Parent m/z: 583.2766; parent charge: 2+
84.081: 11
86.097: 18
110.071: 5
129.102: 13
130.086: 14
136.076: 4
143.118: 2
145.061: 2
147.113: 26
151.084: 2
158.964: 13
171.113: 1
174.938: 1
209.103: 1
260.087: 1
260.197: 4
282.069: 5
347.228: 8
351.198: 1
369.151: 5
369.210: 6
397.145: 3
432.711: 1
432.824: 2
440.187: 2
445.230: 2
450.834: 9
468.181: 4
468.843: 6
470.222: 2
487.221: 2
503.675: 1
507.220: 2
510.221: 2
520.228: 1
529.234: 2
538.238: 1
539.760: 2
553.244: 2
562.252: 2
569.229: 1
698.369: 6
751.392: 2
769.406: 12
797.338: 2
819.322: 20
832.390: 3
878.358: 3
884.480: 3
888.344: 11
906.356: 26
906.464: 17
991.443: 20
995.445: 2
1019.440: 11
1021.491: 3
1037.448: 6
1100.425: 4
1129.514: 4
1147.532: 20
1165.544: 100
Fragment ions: 147.11 -> y1 | 260.20 -> y2 | 347.23 -> y3 | 698.37 -> y6 | 769.41 -> y7 | 906.46 -> y8 | 1021.49 -> y9 | 539.76 -> y10^2 | 145.06 -> b2 | 260.09 -> b3 | 397.15 -> b4 | 468.18 -> b5 | 569.23 -> b6 | 819.32 -> b8 | 906.36 -> b9 | 1019.44 -> b10 | 510.22 -> b10^2 | 129.10 -> y1-H2O | 130.09 -> y1-NH3 | 751.39 -> y7-H2O | 888.34 -> b9-H2O | 369.15 -> a4 | 440.19 -> a5 | 878.36 -> a9 | 991.44 -> a10 | 1165.54 -> prec | 209.10 -> HA internal | 84.08 -> imm(K-NH3) | 86.10 -> imm(L/I) | 110.07 -> imm(H)
Candidates, best first:
1) SGDHATLDSIK, carrying a sodium ion in place of a proton (+21.982 Da) at an undetermined site - 90%
Protein match: Uncharacterized protein (NVIE_017410, A0A060HKK3) | Location: 146-156 | Precursor neutral mass: 1164.539 Da

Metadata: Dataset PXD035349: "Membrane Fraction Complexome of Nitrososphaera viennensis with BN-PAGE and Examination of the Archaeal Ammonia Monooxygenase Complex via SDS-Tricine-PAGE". The sample under study is from Nitrososphaera viennensis EN76. Sample details: strain: EN76; material: membrane fraction; medium: freshwater medium with ammonium chloride and pyruvate; setting: continuous bioreactor culture; extract: n-dodecyl-beta-D-maltoside solubilised membrane proteins, gel bands. The proteins were cleaved with trypsin. Instrument: Q Exactive HF. Charge deconvolution was applied to those fragments whose charge was readable.